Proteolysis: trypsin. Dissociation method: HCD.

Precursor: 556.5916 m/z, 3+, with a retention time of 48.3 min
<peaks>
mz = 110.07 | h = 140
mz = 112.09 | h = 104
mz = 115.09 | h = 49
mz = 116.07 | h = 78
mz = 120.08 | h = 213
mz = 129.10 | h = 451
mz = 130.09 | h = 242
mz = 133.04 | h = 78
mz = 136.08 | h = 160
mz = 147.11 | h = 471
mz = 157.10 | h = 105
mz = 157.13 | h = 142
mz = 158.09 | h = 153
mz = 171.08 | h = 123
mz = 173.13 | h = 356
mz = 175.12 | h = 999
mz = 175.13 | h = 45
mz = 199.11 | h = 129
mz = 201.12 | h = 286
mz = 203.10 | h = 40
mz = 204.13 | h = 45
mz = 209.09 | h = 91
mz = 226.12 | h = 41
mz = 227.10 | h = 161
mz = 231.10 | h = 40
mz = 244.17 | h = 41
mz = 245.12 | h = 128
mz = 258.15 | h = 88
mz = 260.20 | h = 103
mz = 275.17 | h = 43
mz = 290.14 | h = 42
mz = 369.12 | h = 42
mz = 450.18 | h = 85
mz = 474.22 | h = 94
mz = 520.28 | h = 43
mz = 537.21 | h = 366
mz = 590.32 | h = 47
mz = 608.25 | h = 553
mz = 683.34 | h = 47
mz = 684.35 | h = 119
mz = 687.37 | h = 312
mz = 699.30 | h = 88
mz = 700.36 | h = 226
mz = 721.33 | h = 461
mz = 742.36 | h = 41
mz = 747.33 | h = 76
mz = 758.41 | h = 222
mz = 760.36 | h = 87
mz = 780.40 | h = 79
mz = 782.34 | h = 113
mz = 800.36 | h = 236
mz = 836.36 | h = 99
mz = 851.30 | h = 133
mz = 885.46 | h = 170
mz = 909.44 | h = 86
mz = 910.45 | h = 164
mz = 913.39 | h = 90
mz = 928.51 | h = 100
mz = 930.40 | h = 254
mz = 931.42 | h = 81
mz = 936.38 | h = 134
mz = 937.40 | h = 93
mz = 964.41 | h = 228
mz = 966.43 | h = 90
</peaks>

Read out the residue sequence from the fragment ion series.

At charge 3+, a precursor m/z of 556.5916 gives a neutral mass of 1666.753 Da.

From the C-terminus, the y series, with water plus one proton (19.018) as its origin:
y1 175.12: +156.10 = R
y2 290.14: +115.02 = D
y3 450.18: +160.04 = C(+57.02)
y4 537.21: +87.03 = S
y5 608.25: +71.04 = A
y6 721.33: +113.08 = L/I
y7 836.36: +115.03 = D
y8 964.41: +128.05 = Q
Mass difference, last y ion to MH+: 703.35 = a stretch of undetermined residues

That gives <gap 703.35>QDLASC[+57.0215]DR; these steps do not settle the rest. Each L may be isoleucine.

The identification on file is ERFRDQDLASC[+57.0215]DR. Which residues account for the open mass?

ERFRD accounts for the 703.35 gap (calc. 703.340).
Whole peptide: calculated 1666.748 Da, measured 1666.753.

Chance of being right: 0.99
Fragment annotation:
175.12 y1
608.25 y5
721.33 y6
537.21 y4
930.40 b7-NH3
964.41 y8
120.08 immonium F
158.09 y1-NH3
112.09 immonium R-NH3
836.36 y7
474.22 b7^2+
450.18 y3
133.04 immonium C(cam)
747.33 b12^2+
290.14 y2